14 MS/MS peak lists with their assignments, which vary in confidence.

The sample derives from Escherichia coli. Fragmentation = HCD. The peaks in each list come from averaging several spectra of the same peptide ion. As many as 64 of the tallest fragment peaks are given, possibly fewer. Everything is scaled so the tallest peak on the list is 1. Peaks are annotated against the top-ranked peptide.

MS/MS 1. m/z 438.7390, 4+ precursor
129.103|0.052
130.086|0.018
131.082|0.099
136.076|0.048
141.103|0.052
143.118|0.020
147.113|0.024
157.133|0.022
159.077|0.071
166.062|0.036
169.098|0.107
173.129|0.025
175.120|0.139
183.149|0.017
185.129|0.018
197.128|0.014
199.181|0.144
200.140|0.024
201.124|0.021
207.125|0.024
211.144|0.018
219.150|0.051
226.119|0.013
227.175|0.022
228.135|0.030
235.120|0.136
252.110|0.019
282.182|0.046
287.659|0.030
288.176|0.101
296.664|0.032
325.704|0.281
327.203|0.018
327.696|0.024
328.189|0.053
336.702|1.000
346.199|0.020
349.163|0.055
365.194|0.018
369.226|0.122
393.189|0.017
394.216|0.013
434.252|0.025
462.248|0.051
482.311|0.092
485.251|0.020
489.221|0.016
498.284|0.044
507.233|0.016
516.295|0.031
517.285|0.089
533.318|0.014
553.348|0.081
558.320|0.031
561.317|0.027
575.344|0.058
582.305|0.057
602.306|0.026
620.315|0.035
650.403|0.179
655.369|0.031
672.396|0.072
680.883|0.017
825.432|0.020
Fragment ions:
175.12,y1 +R
575.34,y4 +PFR
288.18,y4 2+
672.40,y5 +P
336.70,y5 2+
394.22,y6 2+ +D
517.29,y8 2+ +FV
159.08,b2 +GT
393.19,b4 +PH
507.23,b5 +N
620.32,b6 +I
558.32,y4-NH3
655.37,y5-NH3
328.19,y5-NH3 2+
489.22,b5-H2O
602.31,b6-H2O
131.08,a2
228.14,a3
365.19,a4
207.13,int(PH-CO)
235.12,int(PH)
252.11,int(HN)
327.20,int(NIV)
349.16,int(PHN)
462.25,int(PHNI)
498.28,int(PPFR)
561.32,int(PHNIV)
Proposed peptide: GTPHNIVFVDPPFRR [high]
PTMs: none; Cleavages seen: 9 of 14

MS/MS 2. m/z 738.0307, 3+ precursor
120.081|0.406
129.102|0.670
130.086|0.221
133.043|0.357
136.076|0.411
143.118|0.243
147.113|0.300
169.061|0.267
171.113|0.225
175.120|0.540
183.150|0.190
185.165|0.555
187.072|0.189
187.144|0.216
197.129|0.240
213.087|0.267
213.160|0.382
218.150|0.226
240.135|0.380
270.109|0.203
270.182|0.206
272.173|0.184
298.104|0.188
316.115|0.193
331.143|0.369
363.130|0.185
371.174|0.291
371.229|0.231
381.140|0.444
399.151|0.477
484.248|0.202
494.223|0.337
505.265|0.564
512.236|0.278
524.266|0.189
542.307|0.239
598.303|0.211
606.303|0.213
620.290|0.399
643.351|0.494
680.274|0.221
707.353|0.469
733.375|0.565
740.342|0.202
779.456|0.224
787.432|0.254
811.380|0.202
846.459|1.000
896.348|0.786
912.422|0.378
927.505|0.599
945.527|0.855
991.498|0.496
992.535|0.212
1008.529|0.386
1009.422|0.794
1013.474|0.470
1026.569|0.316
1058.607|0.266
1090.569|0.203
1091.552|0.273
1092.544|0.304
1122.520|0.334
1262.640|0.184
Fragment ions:
175.12,y1 +R
606.30,y5
707.35,y6 +T
991.50,y9 +GNL
1090.57,y10 +V
680.27,b6
896.35,b8 +SE
1009.42,b9 +L
1122.52,b10 +I
542.31,y5-CH4SO
643.35,y6-CH4SO
927.51,y9-CH4SO
1026.57,y10-CH4SO
Proposed peptide: HNNQGESELIVGNLTLNM(+15.99)GR [fairly high]
PTMs: oxidation on M18; Cleavages seen: 8 of 19

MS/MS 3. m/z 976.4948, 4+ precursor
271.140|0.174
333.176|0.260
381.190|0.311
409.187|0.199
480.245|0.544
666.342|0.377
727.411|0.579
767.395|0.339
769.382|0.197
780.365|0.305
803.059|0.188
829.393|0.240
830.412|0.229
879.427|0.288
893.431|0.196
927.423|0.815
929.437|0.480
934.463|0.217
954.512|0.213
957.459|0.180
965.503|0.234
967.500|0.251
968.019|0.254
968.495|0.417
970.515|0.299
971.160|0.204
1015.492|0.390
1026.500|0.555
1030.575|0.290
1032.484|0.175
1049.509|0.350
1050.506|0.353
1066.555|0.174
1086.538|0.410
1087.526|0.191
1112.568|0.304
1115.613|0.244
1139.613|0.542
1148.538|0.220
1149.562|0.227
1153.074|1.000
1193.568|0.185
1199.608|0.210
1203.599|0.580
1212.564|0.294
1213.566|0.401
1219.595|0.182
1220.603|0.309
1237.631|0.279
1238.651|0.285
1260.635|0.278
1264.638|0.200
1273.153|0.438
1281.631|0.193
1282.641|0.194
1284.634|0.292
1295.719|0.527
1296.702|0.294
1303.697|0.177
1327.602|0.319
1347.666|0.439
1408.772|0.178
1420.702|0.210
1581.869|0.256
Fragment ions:
666.34,y6
829.39,y7 +Y
1015.49,y9 +SV
1086.54,y10 +A
1199.61,y11 +L
1282.64,y34 3+
1087.53,y10 iso1
Proposed peptide: GVQELLGHANLSTTQIYTHLDFQHLASVYDAAHPR [low]

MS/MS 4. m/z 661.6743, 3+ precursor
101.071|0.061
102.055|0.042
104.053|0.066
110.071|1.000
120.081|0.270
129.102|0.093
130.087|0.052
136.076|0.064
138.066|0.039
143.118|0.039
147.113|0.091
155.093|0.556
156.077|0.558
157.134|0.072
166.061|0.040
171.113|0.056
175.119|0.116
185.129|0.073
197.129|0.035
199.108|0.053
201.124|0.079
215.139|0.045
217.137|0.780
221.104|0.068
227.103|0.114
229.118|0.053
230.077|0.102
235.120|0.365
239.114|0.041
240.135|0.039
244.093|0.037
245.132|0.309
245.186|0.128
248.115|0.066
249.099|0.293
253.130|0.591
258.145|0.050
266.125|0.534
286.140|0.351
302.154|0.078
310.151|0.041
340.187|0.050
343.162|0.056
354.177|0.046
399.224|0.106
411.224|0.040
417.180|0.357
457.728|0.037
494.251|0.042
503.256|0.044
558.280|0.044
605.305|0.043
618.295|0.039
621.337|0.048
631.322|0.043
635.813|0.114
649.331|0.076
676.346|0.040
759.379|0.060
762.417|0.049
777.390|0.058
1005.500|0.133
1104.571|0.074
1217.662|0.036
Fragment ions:
156.08,y1 +H
253.13,y2 +P
354.18,y3 +T
266.13,b2 +HQ
605.31,b5 +PEI
676.35,b6 +A
777.39,b7 +T
457.73,b8 2+ +H
635.81,b12 2+
138.07,y1-H2O
235.12,y2-H2O
248.12,b2-H2O
249.10,b2-NH3
759.38,b7-H2O
143.12,int(LG-CO)
157.13,int(IA-CO)
171.11,int(LG)
185.13,int(IA)
199.11,int(TP)
221.10,int(TH-H2O)
227.10,int(PE)
239.11,int(TH)
244.09,int(GAD)
286.14,int(ADV)
310.15,int(ATH)
340.19,int(PEI)
343.16,int(GADV)
399.22,int(ADVI)
411.22,int(PEIA)
649.33,int(PEIATH)
101.07,imm(Q)
102.06,imm(E)
110.07,imm(H)
120.08,imm(F)
Proposed peptide: HQPEIATHLGADVIFTPH [high]
PTMs: none; Cleavages seen: 9 of 17

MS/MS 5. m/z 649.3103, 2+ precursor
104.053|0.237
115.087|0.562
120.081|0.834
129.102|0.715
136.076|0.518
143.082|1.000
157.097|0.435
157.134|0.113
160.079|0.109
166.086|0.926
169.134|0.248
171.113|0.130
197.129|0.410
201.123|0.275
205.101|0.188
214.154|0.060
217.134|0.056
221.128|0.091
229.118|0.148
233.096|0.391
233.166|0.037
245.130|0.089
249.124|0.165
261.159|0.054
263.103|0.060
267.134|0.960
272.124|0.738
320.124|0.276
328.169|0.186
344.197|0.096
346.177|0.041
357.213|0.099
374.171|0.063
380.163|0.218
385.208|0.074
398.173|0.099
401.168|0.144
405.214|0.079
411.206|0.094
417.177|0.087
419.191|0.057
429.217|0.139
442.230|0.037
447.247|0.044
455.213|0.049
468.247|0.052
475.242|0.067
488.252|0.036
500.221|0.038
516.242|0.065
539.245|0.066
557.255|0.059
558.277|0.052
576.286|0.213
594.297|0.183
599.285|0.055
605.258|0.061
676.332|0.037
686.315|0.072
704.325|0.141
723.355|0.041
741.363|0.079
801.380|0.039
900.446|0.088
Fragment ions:
166.09,y1 +F
267.13,y2 +T
398.17,y3 +M
594.30,y5 +PV
741.36,y6 +F
157.10,b2 +GV
272.12,b3 +D
385.21,b4 +L
442.23,b5 +G
557.26,b6 +D
704.33,b7 +F
801.38,b8 +P
900.45,b9 +V
249.12,y2-H2O
380.16,y3-H2O
576.29,y5-H2O
723.36,y6-H2O
539.25,b6-H2O
686.32,b7-H2O
129.10,a2
357.21,a4
676.33,a7
169.13,int(PV-CO)
171.11,int(LG)
197.13,int(PV)
201.12,int(DL-CO)
205.10,int(MT-CO)
217.13,int(FP-CO)
229.12,int(DL)
233.10,int(MT)
245.13,int(FP)
263.10,int(DF)
320.12,int(GDF)
328.17,int(PVM)
344.20,int(FPV)
401.17,int(DLGD)
417.18,int(GDFP)
429.22,int(PVMT)
475.24,int(FPVM)
104.05,imm(M)
120.08,imm(F)
Proposed peptide: GVDLGDFPVMTF [high]
PTMs: none; Cleavages seen: 10 of 11

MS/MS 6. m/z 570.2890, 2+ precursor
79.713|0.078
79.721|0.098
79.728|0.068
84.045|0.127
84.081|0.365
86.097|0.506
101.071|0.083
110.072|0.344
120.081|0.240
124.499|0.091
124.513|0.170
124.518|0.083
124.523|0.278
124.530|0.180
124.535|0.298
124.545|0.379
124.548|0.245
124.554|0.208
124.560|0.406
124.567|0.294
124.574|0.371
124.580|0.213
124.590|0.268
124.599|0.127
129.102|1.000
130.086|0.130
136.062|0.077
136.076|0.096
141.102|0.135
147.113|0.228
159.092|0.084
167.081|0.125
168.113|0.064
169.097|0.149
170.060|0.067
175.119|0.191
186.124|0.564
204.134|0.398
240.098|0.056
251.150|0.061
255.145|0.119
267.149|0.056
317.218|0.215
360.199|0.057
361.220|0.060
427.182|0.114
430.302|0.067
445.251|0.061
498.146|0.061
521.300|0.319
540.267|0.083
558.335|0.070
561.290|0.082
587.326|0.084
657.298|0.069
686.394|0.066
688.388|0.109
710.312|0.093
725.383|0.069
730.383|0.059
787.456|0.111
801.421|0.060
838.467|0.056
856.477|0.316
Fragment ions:
147.11,y1 +K
204.13,y2 +G
317.22,y3 +L
430.30,y4 +I
688.39,y6 +EE
787.46,y7 +V
186.12,b2 +GK
129.10,y1-H2O
130.09,y1-NH3
856.48,y8-H3PO4
168.11,b2-H2O
169.10,b2-NH3
255.15,b3-H3PO4
725.38,b7-H3PO4
838.47,b8-H3PO4
521.30,precursor-H3PO4 2+
84.05,imm(E-H2O)
84.08,imm(K-NH3)
86.10,imm(L/I)
Proposed peptide: GKS(+79.97)VEEILGK [high]
PTMs: phosphorylation on S3; Cleavages seen: 7 of 9

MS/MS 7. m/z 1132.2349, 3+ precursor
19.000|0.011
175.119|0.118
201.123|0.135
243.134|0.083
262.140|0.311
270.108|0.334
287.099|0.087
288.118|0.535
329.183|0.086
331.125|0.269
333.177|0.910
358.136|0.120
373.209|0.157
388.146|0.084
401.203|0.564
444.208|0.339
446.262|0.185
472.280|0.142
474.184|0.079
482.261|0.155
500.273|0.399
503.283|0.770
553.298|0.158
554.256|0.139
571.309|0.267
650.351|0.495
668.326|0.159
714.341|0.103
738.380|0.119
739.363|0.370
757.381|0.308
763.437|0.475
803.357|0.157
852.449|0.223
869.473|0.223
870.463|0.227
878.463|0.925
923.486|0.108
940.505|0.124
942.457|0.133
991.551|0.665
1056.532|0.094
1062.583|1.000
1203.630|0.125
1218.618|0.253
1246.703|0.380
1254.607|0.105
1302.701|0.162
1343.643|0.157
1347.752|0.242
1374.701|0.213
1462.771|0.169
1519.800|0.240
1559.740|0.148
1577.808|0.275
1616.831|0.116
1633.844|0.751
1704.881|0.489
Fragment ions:
262.14,y2 +DK
333.18,y3 +A
446.26,y4 +I
503.28,y5 +G
650.35,y6 +F
763.44,y7 +L
878.46,y8 +D
991.55,y9 +I
1062.58,y10 +A
1246.70,y12 +LA
1347.75,y13 +T
1462.77,y14 +D
1519.80,y15 +G
1633.84,y17 +GG
1704.88,y18 +A
288.12,b3 +GTE
401.20,b4 +I
500.27,b5 +V
571.31,b6 +A
870.46,b9 +N(+0.98)AI
1343.64,b14
1616.83,y17-NH3
270.11,b3-H2O
482.26,b5-H2O
553.30,b6-H2O
668.33,b7-H2O
739.36,b8-H2O
852.45,b9-H2O
923.49,b10-H2O
373.21,a4
472.28,a5
201.12,int(SI)
243.13,int(EI)
287.10,int(GGGD)
329.18,int(SIAG)
331.13,int(GGDT)
Proposed peptide: GTEIVAN(+0.98)AIADSEAFSIAGGGDTLAAIDLFGIADK [high]
PTMs: deamidation on N7; Cleavages seen: 21 of 34

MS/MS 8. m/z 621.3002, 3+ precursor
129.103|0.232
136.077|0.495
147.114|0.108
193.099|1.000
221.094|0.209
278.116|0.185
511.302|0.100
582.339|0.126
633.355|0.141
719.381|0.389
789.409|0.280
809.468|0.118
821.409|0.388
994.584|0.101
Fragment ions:
147.11,y1 +K
511.30,y4 +HQV
582.34,y5 +A
809.47,y7 +NI
994.58,y9 +GK
633.36,y12 2+ +AAE
719.38,y14 2+ +GD
821.41,y16 2+ +GM(+15.99)
221.09,b2 +GY
278.12,b3 +G
129.10,y1-H2O
789.41,y16-CH4SO 2+
193.10,a2
136.08,imm(Y)
Proposed peptide: GYGM(+15.99)GDAAEGKNIAHQVK [high]
PTMs: oxidation on M4; Cleavages seen: 9 of 17

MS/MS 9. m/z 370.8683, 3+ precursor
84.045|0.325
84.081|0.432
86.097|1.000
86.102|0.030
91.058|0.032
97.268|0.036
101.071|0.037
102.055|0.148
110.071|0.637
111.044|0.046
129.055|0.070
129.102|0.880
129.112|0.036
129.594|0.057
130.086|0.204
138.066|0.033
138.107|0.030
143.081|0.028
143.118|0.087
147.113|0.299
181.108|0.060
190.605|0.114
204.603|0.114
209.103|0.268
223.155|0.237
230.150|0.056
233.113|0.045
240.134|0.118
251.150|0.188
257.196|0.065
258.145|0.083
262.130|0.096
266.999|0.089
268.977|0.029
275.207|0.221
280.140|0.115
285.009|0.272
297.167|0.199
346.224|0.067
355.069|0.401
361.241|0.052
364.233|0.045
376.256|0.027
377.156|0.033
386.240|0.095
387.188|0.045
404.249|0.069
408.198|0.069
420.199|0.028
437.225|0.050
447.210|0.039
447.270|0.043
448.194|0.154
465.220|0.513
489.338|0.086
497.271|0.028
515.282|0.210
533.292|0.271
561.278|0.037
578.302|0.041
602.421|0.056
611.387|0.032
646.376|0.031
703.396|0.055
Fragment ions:
147.11,y1 +K
275.21,y2 +K
138.11,y2 2+
404.25,y3 +E
533.29,y4 +E
646.38,y5 +L
703.40,y6 +G
209.10,b2 +HA
280.14,b3 +A
408.20,b4 +Q
204.60,b4 2+
465.22,b5 +G
233.11,b5 2+
578.30,b6 +L
129.10,y1-H2O
130.09,y1-NH3
257.20,y2-H2O
129.59,y2-NH3 2+
386.24,y3-H2O
515.28,y4-H2O
258.15,y4-H2O 2+
262.13,b3-H2O
447.21,b5-H2O
448.19,b5-NH3
561.28,b6-NH3
181.11,a2
437.23,a5
143.08,int(AA)
387.19,int(EEK)
84.05,imm(E-H2O)
84.08,imm(K-NH3)
86.10,imm(L/I)
101.07,imm(Q)
102.06,imm(E)
110.07,imm(H)
Proposed peptide: HAAQGLEEKK [high]
PTMs: none; Cleavages seen: 8 of 9

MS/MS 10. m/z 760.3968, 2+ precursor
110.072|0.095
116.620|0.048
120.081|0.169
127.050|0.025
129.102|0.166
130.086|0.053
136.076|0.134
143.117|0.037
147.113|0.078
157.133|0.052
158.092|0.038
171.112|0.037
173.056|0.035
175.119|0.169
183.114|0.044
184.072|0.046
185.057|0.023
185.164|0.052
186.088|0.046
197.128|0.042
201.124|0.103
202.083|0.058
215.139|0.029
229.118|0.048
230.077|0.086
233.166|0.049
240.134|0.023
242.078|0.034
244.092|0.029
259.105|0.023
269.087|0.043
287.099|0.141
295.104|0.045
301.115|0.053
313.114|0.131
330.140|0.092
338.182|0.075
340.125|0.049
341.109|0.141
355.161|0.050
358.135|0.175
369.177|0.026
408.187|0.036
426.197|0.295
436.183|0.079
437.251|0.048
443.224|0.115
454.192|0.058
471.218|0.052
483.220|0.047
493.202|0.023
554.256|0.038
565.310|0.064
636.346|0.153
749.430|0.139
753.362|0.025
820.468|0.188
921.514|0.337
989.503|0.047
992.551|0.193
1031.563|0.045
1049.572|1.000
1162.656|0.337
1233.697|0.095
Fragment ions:
175.12,y1 +R
338.18,y2 +Y
437.25,y3 +V
565.31,y4 +Q
636.35,y5 +A
749.43,y6 +L
820.47,y7 +A
921.51,y8 +T
992.55,y9 +A
1049.57,y10 +G
1162.66,y11 +L
1233.70,y12 +A
173.06,b2 +GN(+0.98)
287.10,b3 +N
358.14,b4 +A
471.22,b5 +L
158.09,y1-NH3
1031.56,y10-H2O
269.09,b3-H2O
340.13,b4-H2O
341.11,b4-NH3
454.19,b5-NH3
259.11,a3
330.14,a4
443.22,a5
143.12,int(LG-CO)
171.11,int(LG)
186.09,int(NA)
202.08,int(N(+0.98)N-CO)
230.08,int(N(+0.98)N)
301.12,int(N(+0.98)NA)
136.08,imm(Y)
Proposed peptide: GN(+0.98)NALGATALAQVYR [fairly high]
PTMs: deamidation on N2; Cleavages seen: 13 of 14

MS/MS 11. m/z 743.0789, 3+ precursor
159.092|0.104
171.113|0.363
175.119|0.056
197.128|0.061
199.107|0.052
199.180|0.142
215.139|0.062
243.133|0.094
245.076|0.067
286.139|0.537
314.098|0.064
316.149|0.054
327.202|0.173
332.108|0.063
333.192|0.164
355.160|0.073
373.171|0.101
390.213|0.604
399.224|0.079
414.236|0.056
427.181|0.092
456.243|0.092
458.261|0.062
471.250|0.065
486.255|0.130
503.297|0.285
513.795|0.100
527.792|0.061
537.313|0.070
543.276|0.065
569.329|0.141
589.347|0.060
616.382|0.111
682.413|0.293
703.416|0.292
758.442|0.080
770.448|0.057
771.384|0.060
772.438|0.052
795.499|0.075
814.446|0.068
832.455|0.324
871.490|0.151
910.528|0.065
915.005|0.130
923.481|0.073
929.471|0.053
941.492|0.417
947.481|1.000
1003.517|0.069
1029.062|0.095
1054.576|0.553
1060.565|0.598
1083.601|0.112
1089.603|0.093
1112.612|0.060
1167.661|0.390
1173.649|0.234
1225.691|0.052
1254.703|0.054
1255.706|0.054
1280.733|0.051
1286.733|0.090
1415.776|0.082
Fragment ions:
333.19,y2 +WK
390.21,y3 +G
503.30,y4 +I
616.38,y5 +L
703.42,y6 +S
832.46,y7 +E
947.48,y8 +D
1060.57,y9 +I
1173.65,y10 +L
1286.73,y11 +L
1415.78,y12 +E
772.44,y13 2+ +K
871.49,y15 2+ +PT
915.01,y16 2+ +S
1029.06,y18 2+ +DL
171.11,b2 +GL
286.14,b3 +D
399.22,b4 +L
486.26,b5 +S
941.49,b9
471.25,b9 2+
1054.58,b10 +L
527.79,b10 2+
1167.66,b11 +L
1280.73,b12 +I
814.45,y7-H2O
929.47,y8-H2O
923.48,b9-H2O
458.26,a5
199.11,int(PT)
215.14,int(EL-CO)
243.13,int(EL)
245.08,int(DE)
314.10,int(DES-H2O)
316.15,int(DLS)
327.20,int(PTK)
332.11,int(DES)
414.24,int(SPTK)
456.24,int(PTKE)
569.33,int(PTKEL)
682.41,int(PTKELL)
159.09,imm(W)
Proposed peptide: GLDLSPTKELLIDESLIGWK [high]
PTMs: none; Cleavages seen: 16 of 19

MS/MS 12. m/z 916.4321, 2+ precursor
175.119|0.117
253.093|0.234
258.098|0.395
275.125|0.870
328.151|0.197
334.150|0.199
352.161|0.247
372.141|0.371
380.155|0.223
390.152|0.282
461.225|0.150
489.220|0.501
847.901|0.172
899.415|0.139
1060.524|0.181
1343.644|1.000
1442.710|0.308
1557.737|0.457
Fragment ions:
175.12,y1 +R
1060.52,y9
1343.64,y12 +PAD
1442.71,y13 +V
1557.74,y14 +D
847.90,y15 2+ +H
275.13,b2 +HH
390.15,b3 +D
489.22,b4 +V
372.14,b3-H2O
461.23,a4
253.09,int(HD)
352.16,int(HDV)
Proposed peptide: HHDVPADDDETQALLR [fairly high]
PTMs: none; Cleavages seen: 6 of 15

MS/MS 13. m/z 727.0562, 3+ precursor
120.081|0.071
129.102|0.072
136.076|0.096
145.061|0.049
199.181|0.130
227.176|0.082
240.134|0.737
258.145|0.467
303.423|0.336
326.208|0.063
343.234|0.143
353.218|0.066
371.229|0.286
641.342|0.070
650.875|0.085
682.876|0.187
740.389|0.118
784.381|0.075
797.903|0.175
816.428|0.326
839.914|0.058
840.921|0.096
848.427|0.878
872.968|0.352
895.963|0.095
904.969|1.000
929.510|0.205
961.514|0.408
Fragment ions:
682.88,y11 2+
740.39,y12 2+ +D
797.90,y13 2+ +D
848.43,y14 2+ +T
904.97,y15 2+ +L
961.51,y16 2+ +L
641.34,y16 3+
145.06,b2 +GS
258.15,b3 +L
371.23,b4 +L
129.10,y1-H2O
650.88,y11-CH4SO 2+
816.43,y14-CH4SO 2+
839.91,y14-NH3 2+
872.97,y15-CH4SO 2+
895.96,y15-H2O 2+
929.51,y16-CH4SO 2+
240.13,b3-H2O
353.22,b4-H2O
343.23,a4
199.18,int(LL-CO)
227.18,int(LL)
120.08,imm(F)
Proposed peptide: GSLLLTDDAREVFQM(+15.99)ALRK [fairly high]
PTMs: oxidation on M15; Cleavages seen: 7 of 18

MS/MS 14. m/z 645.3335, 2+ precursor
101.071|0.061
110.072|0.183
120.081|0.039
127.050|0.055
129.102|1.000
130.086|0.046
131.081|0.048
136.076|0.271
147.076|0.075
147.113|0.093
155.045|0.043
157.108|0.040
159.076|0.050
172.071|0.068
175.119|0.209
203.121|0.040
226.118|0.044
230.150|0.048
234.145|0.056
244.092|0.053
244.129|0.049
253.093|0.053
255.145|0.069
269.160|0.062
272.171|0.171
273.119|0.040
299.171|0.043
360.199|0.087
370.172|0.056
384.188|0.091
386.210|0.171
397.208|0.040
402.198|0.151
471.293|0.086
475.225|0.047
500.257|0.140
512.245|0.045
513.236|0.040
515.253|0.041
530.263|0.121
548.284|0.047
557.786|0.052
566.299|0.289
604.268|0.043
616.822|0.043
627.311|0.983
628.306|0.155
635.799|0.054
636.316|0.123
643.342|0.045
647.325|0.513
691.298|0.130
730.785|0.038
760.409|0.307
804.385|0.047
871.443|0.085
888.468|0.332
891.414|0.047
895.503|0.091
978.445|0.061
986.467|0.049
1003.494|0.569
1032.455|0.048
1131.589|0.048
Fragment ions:
175.12,y1 +R
272.17,y2 +P
386.21,y3 +N
500.26,y4 +N
647.33,y5 +F
760.41,y6 +I
888.47,y7 +Q
1003.49,y8 +D
1131.59,y9 +K
566.30,y9 2+
616.82,y10 2+ +T
159.08,b2 +GT
402.20,b4 +KD
643.34,b6 +QI
157.11,y1-H2O
255.15,y2-NH3
871.44,y7-NH3
986.47,y8-NH3
557.79,y9-NH3 2+
269.16,b3-H2O
384.19,b4-H2O
512.25,b5-H2O
131.08,a2
230.15,int(TK)
244.09,int(DQ)
244.13,int(KD)
101.07,imm(Q)
120.08,imm(F)
Proposed peptide: GTKDQIFNNPR [high]
PTMs: none; Cleavages seen: 10 of 10